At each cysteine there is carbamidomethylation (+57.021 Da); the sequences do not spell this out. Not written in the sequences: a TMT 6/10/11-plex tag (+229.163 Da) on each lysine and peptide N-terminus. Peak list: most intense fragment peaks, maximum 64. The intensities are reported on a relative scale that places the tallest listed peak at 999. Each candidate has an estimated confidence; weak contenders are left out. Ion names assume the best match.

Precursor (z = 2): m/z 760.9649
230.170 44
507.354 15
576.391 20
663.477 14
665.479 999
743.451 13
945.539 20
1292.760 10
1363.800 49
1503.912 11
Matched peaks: [(576.391, "y3"), (945.539, "b4"), (230.170, "whole tag")]
Shortlist: {"NKEDISK": "60%"}
Measured neutral mass: 1519.915 Da

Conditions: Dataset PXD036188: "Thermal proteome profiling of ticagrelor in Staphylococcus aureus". The sample material stems from Staphylococcus aureus. Sample conditions: tmt mix: ticagrelor doses and temperatures (2D thermal proteome profiling). Peptides were produced with trypsin as the protease. The mass spectrometer used for acquisition was Q Exactive.